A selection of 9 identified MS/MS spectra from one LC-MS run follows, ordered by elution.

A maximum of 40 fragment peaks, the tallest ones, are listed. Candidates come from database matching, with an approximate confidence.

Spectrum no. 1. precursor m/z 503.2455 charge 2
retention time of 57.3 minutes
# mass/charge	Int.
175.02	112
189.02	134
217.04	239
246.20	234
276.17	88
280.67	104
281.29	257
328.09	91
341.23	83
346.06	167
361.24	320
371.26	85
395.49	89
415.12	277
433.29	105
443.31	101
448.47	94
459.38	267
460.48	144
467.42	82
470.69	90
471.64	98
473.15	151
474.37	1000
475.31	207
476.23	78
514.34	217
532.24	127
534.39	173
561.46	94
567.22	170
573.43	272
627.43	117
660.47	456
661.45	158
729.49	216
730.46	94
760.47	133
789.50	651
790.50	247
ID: SEESVLDAR
P(correct): 99%
Modified residues: none
Calculated monoisotopic mass: 1004.4775 Da
Backbone bonds with an ion: 7 of 8
Source protein: DUF6817 domain-containing protein (CFC21_085571, A0A9R1L8K2)
Precursor neutral mass: 1004.476 Da
Peak labels:
474.37 → y4
789.50 → y7
660.47 → y6
361.24 → y3
415.12 → b4-H2O
573.43 → y5
790.50 → y7 13C
217.04 → b2
246.20 → y2
514.34 → b5-H2O
475.31 → y4 13C
346.06 → b3
661.45 → y6 13C
760.47 → b7
532.24 → b5
627.43 → b6-H2O
175.02 → y1
433.29 → b4
328.09 → b3-H2O
395.49 → y7++

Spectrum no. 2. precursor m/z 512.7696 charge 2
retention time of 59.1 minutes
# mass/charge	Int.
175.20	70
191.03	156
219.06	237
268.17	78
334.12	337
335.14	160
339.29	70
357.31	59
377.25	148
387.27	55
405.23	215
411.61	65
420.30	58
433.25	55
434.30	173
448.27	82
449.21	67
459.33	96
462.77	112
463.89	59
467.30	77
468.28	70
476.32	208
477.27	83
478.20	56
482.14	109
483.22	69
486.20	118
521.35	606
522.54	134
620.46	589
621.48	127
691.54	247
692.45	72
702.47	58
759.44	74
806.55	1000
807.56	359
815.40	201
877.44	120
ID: FADAVSVSTK
P(correct): 99%
Modified residues: none
Calculated monoisotopic mass: 1023.5237 Da
Backbone bonds with an ion: 6 of 9
Precursor neutral mass: 1023.525 Da
Peak labels:
806.55 → y8
521.35 → y5
620.46 → y6
807.56 → y8 13C
334.12 → b3
691.54 → y7
219.06 → b2
405.23 → b4
476.32 → a5
434.30 → y4
191.03 → a2
377.25 → a4
522.54 → y5 13C
621.48 → y6 13C
877.44 → y9
486.20 → b5-H2O
759.44 → b8-H2O
692.45 → y7 13C
387.27 → b4-H2O

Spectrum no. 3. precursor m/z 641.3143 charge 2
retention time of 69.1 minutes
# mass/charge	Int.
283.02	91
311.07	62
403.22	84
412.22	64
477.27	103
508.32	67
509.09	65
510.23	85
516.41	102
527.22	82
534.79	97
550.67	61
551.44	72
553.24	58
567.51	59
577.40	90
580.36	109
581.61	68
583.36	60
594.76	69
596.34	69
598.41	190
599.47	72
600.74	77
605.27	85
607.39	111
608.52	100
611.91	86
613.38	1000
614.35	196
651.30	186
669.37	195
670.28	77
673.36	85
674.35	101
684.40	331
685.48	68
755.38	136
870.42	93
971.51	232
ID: YFTDAAPIGNGR
P(correct): 99%
Modified residues: none
Calculated monoisotopic mass: 1280.6149 Da
Backbone bonds with an ion: 7 of 11
Precursor neutral mass: 1280.614 Da
Peak labels:
613.38 → y6
684.40 → y7
971.51 → y10
614.35 → y6 13C
669.37 → b6
598.41 → b5
651.30 → b6-H2O
755.38 → y8
580.36 → b5-H2O
477.27 → y10-H2O++
516.41 → y5
870.42 → y9
283.02 → a2
510.23 → b4-NH3
403.22 → y4
527.22 → b4
670.28 → b6 13C
599.47 → b5 13C
596.34 → y6-NH3
685.48 → y7 13C
412.22 → b3
311.07 → b2

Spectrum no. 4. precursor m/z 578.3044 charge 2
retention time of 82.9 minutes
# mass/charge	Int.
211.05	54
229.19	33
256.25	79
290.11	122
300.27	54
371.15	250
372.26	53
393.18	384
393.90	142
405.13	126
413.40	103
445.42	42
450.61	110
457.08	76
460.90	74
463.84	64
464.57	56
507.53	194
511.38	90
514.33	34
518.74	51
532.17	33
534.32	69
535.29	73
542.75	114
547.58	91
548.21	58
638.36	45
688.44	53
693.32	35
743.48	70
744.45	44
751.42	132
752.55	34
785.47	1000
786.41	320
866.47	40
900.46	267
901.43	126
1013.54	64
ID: AALDPLGLDDR
P(correct): 99%
Modified residues: none
Calculated monoisotopic mass: 1154.5932 Da
Backbone bonds with an ion: 8 of 10
Precursor neutral mass: 1154.594 Da
Peak labels:
785.47 → y7
393.18 → y7++
786.41 → y7 13C
900.46 → y8
371.15 → b4
507.53 → y9++
751.42 → b8
405.13 → y3
901.43 → y8 13C
290.11 → y2
542.75 → y10++
450.61 → y8++
256.25 → b3
1013.54 → y9
372.26 → b4 13C
688.44 → y6
638.36 → b7
866.47 → b9
752.55 → b8 13C

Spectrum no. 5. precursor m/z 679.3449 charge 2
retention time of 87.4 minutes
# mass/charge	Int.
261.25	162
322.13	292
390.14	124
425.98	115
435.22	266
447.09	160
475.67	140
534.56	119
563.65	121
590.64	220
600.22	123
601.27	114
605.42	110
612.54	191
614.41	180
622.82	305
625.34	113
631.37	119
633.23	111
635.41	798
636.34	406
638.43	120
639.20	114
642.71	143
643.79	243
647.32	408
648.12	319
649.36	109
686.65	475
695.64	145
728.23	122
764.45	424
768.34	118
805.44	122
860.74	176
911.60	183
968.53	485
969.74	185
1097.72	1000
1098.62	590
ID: LM(ox)EGFETVIFR
P(correct): 99%
Modified residues: oxidation on M2
Calculated monoisotopic mass: 1356.6748 Da
Backbone bonds with an ion: 9 of 10
Precursor neutral mass: 1356.675 Da
Peak labels:
1097.72 → y9
635.41 → y5
1098.62 → y9 13C
968.53 → y8
764.45 → y6
636.34 → y5 13C
622.82 → y10++
322.13 → y2
435.22 → y3
911.60 → y7
261.25 → b2
447.09 → b4
390.14 → b3
534.56 → y4

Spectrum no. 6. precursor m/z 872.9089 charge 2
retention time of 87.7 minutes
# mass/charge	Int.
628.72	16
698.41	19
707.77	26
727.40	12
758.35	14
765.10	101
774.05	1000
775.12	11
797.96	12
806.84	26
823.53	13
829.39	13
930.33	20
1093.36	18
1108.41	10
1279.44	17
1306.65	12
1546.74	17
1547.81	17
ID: VVPGLGEYGDRYFGTD
P(correct): 99%
Modified residues: none
Calculated monoisotopic mass: 1743.8104 Da
Backbone bonds with an ion: 5 of 15
Precursor neutral mass: 1743.803 Da
Peak labels:
774.05 → y14++
765.10 → y14-H2O++
806.84 → b15++
930.33 → y8
758.35 → y6
1306.65 → b12

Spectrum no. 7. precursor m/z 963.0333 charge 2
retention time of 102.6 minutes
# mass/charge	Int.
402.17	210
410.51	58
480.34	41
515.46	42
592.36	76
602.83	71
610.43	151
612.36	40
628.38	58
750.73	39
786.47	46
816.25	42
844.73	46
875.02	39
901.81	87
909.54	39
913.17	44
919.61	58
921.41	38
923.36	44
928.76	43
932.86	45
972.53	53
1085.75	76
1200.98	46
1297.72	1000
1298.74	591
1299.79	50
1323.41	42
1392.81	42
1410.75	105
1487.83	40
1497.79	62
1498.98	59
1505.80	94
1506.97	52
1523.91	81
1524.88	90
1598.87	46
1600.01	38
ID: LGGVTSLPDLADALSIPASK
P(correct): 99%
Modified residues: none
Calculated monoisotopic mass: 1924.0517 Da
Backbone bonds with an ion: 7 of 19
Source protein: O-methyltransferase domain-containing protein (CFC21_100548, A0A9R1M151)
Precursor neutral mass: 1924.052 Da
Peak labels:
1297.72 → y13
1298.74 → y13 13C
402.17 → y4
610.43 → b7-H2O
1410.75 → y14 or b15
1505.80 → b16-H2O
1524.88 → b16 13C
1523.91 → b16
1085.75 → y11
1497.79 → y15
1498.98 → y15 13C
628.38 → b7
972.53 → y10
1506.97 → b16-H2O 13C
1598.87 → y16
786.47 → y8
1600.01 → y16 13C

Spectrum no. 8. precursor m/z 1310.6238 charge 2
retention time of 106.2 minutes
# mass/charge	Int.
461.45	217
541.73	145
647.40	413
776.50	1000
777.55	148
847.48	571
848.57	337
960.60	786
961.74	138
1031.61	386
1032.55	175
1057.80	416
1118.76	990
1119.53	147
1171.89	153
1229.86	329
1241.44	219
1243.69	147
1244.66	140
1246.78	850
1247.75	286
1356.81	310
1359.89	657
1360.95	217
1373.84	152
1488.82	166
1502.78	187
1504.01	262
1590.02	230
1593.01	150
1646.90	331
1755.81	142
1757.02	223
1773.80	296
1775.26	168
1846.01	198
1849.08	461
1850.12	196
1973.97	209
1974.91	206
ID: AIELDTESDGTEIQSALAEWTGQR
P(correct): 99%
Modified residues: none
Calculated monoisotopic mass: 2619.2300 Da
Backbone bonds with an ion: 12 of 23
Source protein: Glutaredoxin domain-containing protein (LOC123045995, A0A3B6C9E7)
Precursor neutral mass: 2619.233 Da
Peak labels:
776.50 → y6
1118.76 → y10
1246.78 → y11
960.60 → y8
1359.89 → y12
847.48 → y7
1849.08 → y17
647.40 → y5
1031.61 → b10 or y9
848.57 → y7 13C
1646.90 → y15
1356.81 → b13-H2O
1773.80 → b17
1247.75 → y11 13C
1590.02 → y14
1757.02 → b17-NH3
461.45 → y4
1360.95 → y12 13C
1973.97 → b19
1974.91 → b19 13C
1850.12 → y17 13C
1502.78 → b14
1488.82 → y13
777.55 → y6 13C
1243.69 → b12-H2O
1755.81 → b17-H2O
1244.66 → b12-H2O 13C
961.74 → y8 13C

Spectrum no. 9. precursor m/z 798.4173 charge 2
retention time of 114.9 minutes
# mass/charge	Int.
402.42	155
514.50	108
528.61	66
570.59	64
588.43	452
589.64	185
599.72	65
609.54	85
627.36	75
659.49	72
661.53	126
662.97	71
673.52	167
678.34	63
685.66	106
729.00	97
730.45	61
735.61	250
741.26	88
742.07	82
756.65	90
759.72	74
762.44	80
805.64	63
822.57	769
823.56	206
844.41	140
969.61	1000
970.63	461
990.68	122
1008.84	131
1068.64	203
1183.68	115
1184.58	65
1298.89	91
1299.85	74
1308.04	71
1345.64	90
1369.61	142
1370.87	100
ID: LLADDVFSFWLNR
P(correct): 99%
Modified residues: none
Calculated monoisotopic mass: 1594.8144 Da
Backbone bonds with an ion: 9 of 12
Precursor neutral mass: 1594.820 Da
Peak labels:
969.61 → y7
822.57 → y6
970.63 → y7 13C
588.43 → y4
735.61 → y5
823.56 → y6 13C
1068.64 → y8
402.42 → y3
990.68 → b9-H2O
1183.68 → y9
685.66 → y11++
1298.89 → y10
756.65 → b7-H2O
609.54 → b6-H2O
627.36 → b6
1299.85 → y10 13C
1184.58 → y9 13C
805.64 → y6-NH3

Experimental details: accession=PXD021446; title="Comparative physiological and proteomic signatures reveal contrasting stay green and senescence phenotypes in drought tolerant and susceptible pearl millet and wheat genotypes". Species in the dataset: Triticum aestivum and [Pennisetum] glaucum subsp. monodii. Comparative physiological and proteomic study of drought stress responses in drought-tolerant and susceptible genotypes of pearl millet (843-22B, ICTP8203) and wheat (White Fife, TRI 5630). Roots, leaves and seeds were collected from well-watered control and drought-stressed plants with four biological replicates per condition to define stay-green and senescence proteome signatures. SDS/phenol protein extraction, SDS-PAGE pre-fractionation, in-gel trypsin digestion; 1 µg peptides on EASY-Spray C18 50 cm column, 90 min gradient, nESI-MS/MS on LTQ Orbitrap Elite, top-20 CID data-dependent acquisition; NSAF label-free quantification. Conditions of this sample: extract: total protein, SDS-PAGE pre-fractionated, in-gel tryptic digest. Proteins were subjected to digestion with trypsin. The peptide ions were fragmented by CID; the mass spectrometer was LTQ Orbitrap Elite. Expect fragment mass errors of up to 0.5 m/z.